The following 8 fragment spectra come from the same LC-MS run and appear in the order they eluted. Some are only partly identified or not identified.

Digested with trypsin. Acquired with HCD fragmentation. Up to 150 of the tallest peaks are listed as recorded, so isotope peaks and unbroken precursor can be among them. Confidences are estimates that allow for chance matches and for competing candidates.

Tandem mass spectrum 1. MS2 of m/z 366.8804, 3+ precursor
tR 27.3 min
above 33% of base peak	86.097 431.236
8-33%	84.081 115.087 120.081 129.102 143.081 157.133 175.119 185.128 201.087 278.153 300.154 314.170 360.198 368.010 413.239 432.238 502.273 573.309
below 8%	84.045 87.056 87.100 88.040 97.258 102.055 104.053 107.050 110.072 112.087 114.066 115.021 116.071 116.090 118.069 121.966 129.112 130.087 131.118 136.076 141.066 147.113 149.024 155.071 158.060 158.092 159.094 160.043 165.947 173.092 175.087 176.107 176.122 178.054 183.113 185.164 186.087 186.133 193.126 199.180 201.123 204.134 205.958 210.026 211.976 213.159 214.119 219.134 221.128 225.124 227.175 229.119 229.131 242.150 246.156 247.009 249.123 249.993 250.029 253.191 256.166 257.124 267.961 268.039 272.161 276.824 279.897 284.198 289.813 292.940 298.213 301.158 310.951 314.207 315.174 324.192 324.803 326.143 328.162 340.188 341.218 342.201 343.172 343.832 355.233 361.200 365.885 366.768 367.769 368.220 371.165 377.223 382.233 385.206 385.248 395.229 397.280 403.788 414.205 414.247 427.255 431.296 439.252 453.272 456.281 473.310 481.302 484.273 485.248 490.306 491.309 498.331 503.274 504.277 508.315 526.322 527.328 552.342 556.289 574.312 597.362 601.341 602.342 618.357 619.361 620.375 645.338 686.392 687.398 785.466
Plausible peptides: none found

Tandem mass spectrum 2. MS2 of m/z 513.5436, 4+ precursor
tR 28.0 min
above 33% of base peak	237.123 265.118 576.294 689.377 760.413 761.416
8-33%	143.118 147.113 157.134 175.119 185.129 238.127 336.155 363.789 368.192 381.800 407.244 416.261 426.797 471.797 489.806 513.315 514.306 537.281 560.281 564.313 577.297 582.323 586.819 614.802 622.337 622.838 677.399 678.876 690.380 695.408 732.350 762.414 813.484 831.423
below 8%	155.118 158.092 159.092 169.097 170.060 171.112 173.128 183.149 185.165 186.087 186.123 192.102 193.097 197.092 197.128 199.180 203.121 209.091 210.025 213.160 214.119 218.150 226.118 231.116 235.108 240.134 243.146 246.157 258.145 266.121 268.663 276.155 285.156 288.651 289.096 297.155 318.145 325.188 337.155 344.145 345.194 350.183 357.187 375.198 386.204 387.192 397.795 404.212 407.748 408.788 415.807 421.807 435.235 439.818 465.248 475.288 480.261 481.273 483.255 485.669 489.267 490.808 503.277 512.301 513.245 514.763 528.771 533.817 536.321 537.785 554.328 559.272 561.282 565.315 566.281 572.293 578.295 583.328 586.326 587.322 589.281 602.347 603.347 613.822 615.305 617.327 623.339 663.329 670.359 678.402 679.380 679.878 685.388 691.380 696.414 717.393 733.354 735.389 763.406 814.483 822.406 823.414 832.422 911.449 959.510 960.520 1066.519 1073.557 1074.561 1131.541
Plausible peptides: no confident match

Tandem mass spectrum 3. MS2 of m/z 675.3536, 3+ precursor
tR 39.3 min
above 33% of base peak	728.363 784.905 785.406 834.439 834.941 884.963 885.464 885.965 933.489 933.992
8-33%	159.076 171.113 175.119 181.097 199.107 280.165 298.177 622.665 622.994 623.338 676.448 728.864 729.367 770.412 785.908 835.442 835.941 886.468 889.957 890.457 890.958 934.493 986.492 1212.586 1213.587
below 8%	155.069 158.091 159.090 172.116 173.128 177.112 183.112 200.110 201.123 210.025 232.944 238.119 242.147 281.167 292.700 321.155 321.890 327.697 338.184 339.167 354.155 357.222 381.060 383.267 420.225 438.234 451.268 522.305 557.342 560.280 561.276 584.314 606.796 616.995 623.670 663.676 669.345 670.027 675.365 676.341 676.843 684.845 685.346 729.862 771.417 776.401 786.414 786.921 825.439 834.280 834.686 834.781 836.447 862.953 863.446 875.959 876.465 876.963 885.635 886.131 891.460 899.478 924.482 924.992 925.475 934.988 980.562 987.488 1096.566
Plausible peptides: no reliable match

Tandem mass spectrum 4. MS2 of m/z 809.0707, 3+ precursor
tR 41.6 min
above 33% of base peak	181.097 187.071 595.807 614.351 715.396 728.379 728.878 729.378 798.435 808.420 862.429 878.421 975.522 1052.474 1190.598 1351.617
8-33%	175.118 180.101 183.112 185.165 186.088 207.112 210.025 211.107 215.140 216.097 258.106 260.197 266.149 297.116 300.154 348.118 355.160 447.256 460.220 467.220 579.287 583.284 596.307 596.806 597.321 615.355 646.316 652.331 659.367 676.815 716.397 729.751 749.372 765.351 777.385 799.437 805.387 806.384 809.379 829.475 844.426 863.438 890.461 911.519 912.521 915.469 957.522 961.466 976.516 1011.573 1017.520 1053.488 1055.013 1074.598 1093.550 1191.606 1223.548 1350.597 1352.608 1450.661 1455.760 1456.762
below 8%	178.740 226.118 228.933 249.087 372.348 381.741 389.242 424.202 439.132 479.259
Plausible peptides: {"DALN[+0.9840]NVHITDEQVLM[+15.9949]TPEQLK": "50%", "DALNN[+0.9840]VHITDEQVLM[+15.9949]TPEQLK": "45%"}
Identified fragments under the best match:
187.071  b2
215.140  internal IT
258.106  internal EQ
260.197  y2
300.154  b3
355.160  internal PEQ
467.220  internal HITD
479.259  y8-H2O++
597.321  y5-NH3
614.351  y5
615.355  y5 isotope
715.396  y6
716.397  y6 isotope
765.351  b7
798.435  y7-CH4SO
799.437  y7-CH4SO isotope
844.426  y7-H2O
862.429  y7
863.438  y7 isotope
878.421  b8
890.461  y15-H2O++
911.519  y8-CH4SO
912.521  y8-CH4SO isotope
957.522  y8-H2O
961.466  b9-H2O
975.522  y8
1055.013  y18-NH3++
1074.598  y9
1223.548  b11
1351.617  b12
1450.661  b13

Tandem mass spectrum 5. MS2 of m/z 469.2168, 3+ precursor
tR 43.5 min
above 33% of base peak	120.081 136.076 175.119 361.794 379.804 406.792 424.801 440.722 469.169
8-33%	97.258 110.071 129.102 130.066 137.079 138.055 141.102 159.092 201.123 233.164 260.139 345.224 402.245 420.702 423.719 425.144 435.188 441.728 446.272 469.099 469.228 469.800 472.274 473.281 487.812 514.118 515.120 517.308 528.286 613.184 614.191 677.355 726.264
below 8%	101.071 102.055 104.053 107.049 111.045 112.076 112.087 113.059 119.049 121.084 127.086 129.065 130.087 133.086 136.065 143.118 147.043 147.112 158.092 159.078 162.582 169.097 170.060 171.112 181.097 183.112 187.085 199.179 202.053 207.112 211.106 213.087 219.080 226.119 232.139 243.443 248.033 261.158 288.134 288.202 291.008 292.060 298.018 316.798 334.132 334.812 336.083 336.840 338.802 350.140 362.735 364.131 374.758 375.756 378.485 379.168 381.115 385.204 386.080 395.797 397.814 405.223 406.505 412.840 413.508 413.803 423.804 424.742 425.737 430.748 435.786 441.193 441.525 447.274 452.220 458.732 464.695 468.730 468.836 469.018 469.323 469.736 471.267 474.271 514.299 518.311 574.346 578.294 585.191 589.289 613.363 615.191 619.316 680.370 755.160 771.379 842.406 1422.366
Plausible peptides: {"AM[+15.9949]LEVLYATGLR with an iron(III) ion in place of three protons (+52.911 Da); the site is not settled": "90%"}
Identified fragments:
104.053  imm(M)
112.087  imm(R-NH3)
136.076  imm(Y)
137.079  imm(Y) isotope
158.092  y1-NH3
175.119  y1
219.080  b2
288.202  y2
345.224  y3
446.272  y4
447.274  y4 isotope
514.118  b4
517.308  y5
518.311  y5 isotope
585.191  a5
613.184  b5
680.370  y6
726.264  b6

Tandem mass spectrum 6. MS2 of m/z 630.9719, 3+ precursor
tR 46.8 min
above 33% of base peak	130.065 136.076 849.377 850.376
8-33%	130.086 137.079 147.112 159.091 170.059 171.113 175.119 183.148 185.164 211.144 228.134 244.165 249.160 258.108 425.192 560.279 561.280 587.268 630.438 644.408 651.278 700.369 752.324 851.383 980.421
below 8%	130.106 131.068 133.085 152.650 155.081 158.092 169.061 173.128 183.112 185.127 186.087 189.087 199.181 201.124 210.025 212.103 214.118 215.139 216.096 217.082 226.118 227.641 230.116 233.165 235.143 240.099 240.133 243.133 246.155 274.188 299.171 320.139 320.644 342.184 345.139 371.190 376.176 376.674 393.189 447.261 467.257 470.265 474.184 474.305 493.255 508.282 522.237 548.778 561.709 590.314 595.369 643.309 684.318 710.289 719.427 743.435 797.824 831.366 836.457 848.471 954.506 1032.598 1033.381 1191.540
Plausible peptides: {"SEQELIPIMPTEEMSR isolated at M+1": "99%"}
Order not shown by the fragments: S1-E2, I6-I8, M14-S15
Identified fragments:
158.092  y1-NH3
175.119  y1
189.087  a2
217.082  b2
342.184  internal PIM
345.139  b3
371.190  internal QEL
393.189  y3
425.192  y7++
474.184  b4
522.237  y4
587.268  b5
651.278  y5
752.324  y6
831.366  y7-H2O
849.377  y7
850.376  y7 isotope
851.383  y7 2nd isotope
980.421  y8

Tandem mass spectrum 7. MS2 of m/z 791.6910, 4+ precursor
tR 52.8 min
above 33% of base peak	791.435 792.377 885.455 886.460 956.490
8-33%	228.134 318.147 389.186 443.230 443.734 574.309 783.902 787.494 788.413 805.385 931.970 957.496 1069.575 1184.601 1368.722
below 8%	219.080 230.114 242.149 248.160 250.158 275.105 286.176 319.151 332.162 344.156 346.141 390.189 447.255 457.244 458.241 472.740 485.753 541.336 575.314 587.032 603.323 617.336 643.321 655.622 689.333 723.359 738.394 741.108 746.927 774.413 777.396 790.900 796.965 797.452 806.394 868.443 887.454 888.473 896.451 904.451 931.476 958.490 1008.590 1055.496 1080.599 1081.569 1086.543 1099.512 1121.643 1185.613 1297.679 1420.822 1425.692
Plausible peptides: {"AVMALTALAPERIDQLVAIDIAPVDYHVR isolated at M+3": "90%"}
Order not shown by the fragments: A1-V17, P23-V24, Y26-R29
Identified fragments:
242.149  internal QL
286.176  internal ALT
443.230  y7++
443.734  y7++ isotope
574.309  y4
575.314  y4 isotope
689.333  y5
885.455  y7
886.460  y7 isotope
956.490  y8
957.496  y8 isotope
1069.575  y9
1184.601  y10
1185.613  y10 isotope
1297.679  y11
1368.722  y12

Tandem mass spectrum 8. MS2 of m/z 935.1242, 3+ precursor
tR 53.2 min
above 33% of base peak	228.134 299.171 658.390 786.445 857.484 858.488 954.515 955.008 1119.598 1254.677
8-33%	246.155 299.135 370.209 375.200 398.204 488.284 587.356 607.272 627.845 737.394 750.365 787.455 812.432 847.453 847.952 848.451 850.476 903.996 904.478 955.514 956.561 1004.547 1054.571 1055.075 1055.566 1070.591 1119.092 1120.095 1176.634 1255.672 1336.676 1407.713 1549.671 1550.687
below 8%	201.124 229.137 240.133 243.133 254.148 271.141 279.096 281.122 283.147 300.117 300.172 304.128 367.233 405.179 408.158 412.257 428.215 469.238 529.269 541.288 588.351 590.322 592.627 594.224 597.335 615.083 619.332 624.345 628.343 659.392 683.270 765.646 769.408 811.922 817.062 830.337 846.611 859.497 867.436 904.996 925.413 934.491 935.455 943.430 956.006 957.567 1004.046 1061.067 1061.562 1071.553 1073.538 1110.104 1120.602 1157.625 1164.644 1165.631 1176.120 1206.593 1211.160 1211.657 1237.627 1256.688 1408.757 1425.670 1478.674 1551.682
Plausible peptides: {"ASYTMEFLKYD[+14.0157]DAPSNVAQAVIEAR": "35%", "ASYTMEFLKYDD[+14.0157]APSNVAQAVIEAR": "35%", "ASYTMEFLK[+14.0157]YDDAPSNVAQAVIEAR": "15%"}
Identified fragments under the best match:
243.133  internal IE
246.155  y2
271.141  internal AQA
281.122  internal PSN-H2O
299.135  internal PSN
299.171  internal VAQ
300.172  internal VAQ isotope
304.128  b3-H2O
370.209  internal VAQA
375.200  y3
398.204  internal PSNV
405.179  b4-H2O
408.158  internal MEF
412.257  internal QAVI
469.238  internal PSNVA
488.284  y4
587.356  y5
619.332  y12-NH3++
627.845  y12++
628.343  y12++ isotope
658.390  y6
659.392  y6 isotope
683.270  b6
769.408  y7-NH3
786.445  y7
787.455  y7 isotope
830.337  b7
857.484  y8
858.488  y8 isotope
859.497  y8 2nd isotope
925.413  b8-H2O
943.430  b8
956.561  y9
957.567  y9 isotope
1061.067  y19++
1061.562  y19++ isotope
1070.591  y10
1157.625  y11
1206.593  b22-NH3++
1254.677  y12
1255.672  y12 isotope
1478.674  b12
1549.671  b13
1550.687  b13 isotope
1551.682  b13 2nd isotope